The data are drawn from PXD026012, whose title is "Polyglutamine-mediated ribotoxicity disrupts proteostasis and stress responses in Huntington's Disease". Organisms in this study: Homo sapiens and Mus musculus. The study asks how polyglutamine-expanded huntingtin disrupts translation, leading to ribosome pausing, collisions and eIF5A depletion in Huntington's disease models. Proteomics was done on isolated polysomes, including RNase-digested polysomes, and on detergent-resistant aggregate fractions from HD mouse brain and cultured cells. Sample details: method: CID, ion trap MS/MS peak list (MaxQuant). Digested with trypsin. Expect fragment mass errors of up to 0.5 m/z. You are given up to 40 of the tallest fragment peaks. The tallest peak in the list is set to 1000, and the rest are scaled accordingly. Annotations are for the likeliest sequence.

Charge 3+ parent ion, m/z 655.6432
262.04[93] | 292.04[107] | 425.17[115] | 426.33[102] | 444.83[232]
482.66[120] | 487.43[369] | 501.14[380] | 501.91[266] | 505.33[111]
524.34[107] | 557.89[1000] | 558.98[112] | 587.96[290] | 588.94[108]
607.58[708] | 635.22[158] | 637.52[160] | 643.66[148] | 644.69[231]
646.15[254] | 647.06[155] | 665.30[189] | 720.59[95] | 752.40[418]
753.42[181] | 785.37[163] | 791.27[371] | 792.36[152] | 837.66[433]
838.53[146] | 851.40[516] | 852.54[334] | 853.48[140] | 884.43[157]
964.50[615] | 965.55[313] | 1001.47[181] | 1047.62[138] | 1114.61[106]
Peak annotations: 262.04 y2 +DK, 505.33 y4 +GW, 665.30 y5 +C(cam), 752.40 y6 +S, 851.40 y7 +V, 964.50 y8 +I, 482.66 y8²⁺, 587.96 y10²⁺ +PI, 644.69 y11²⁺ +N, 837.66 y15²⁺, 292.04 b2 +(cam)-FS, 791.27 b7, 444.83 b8²⁺ +P, 1001.47 b9 +I, 501.14 b9²⁺, 1114.61 b10 +I, 557.89 b10²⁺, 607.58 b11²⁺ +V, 753.42 y6 M+1, 792.36 b7 M+1, 965.55 y8 M+1
Sequence: (cam)-FSPNSSNPIIVSC(cam)GWDK 65%
Precursor neutral mass: 1963.908 Da